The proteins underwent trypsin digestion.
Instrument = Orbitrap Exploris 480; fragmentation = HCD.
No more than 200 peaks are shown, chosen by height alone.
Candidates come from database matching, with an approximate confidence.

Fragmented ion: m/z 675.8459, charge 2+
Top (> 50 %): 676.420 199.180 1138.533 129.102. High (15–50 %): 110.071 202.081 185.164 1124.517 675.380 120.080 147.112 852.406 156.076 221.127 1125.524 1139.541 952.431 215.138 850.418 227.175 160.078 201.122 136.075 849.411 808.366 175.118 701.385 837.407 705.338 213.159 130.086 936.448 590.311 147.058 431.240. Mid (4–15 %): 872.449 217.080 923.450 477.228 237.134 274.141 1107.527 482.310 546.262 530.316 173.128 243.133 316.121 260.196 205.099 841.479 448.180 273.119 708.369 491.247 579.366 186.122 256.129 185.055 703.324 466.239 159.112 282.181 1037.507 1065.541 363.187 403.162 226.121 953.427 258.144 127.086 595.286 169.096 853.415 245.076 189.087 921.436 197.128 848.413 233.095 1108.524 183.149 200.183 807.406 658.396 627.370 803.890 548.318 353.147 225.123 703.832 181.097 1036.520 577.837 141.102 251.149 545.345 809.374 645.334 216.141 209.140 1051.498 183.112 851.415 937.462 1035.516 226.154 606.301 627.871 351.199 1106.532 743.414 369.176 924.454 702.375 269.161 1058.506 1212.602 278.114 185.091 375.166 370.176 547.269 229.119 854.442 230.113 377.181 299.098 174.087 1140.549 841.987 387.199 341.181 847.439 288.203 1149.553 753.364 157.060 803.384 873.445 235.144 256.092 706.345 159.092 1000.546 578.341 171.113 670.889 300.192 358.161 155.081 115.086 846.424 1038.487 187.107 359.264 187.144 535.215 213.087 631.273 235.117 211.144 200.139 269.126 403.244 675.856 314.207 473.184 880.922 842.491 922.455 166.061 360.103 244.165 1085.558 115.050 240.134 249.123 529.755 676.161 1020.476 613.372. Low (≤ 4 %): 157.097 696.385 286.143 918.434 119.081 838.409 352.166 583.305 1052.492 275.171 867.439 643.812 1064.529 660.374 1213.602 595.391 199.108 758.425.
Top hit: LISNAFDLNSEK
How sure: 0.99
PTMs: none
Calculated monoisotopic mass: 1349.6827 Da
Error: -4.0 ppm
Intensity explained: 21%
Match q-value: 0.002
Measured neutral mass: 1349.677 Da
Labelled peaks: 147.11: y1 +K, 363.19: y3 +SE, 477.23: y4 +N, 590.31: y5 +L, 705.34: y6 +D, 852.41: y7 +F, 923.45: y8 +A, 1124.52: y10 +SN, 227.18: b2 +LI, 314.21: b3 +S, 129.10: y1-H2O, 130.09: y1-NH3, 258.14: y2-H2O, 1058.51: b10-NH3, 199.18: a2, 273.12: internal SNA, 448.18: internal NAFD, 120.08: imm F, 200.18: a2 M+1, 706.35: y6 M+1, 853.42: y7 M+1, 924.45: y8 M+1, 1125.52: y10 M+1